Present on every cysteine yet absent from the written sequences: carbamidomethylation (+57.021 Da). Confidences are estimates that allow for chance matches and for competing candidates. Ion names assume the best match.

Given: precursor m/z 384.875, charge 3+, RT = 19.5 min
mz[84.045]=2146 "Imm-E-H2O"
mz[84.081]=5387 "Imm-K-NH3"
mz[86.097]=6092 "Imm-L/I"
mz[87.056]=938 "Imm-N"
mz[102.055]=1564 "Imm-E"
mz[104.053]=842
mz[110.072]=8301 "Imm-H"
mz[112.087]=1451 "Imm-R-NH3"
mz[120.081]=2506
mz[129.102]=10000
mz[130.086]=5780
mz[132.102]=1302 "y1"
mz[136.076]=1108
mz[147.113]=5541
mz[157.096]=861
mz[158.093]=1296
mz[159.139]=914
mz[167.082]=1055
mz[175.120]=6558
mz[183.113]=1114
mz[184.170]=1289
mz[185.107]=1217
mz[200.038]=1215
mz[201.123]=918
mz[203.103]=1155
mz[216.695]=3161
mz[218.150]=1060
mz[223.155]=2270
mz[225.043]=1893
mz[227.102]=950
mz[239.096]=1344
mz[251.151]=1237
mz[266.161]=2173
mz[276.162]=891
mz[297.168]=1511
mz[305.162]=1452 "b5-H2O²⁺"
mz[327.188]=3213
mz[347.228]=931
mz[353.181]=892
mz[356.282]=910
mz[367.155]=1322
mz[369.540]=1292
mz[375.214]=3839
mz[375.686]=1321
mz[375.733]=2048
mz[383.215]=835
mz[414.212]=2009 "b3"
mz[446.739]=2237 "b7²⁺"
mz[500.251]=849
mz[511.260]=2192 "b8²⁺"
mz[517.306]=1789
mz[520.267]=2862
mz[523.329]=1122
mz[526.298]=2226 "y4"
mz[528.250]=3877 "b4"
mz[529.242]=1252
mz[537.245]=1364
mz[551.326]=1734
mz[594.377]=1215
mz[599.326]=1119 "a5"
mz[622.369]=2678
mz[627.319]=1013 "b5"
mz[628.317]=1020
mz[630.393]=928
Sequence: (ac)-RSQNVHKEL
Assignment confidence: doubtful

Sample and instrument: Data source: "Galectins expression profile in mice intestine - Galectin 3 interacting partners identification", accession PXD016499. The sample originates from Mus musculus. Proteolytic enzyme: trypsin. Ion dissociation was performed by HCD.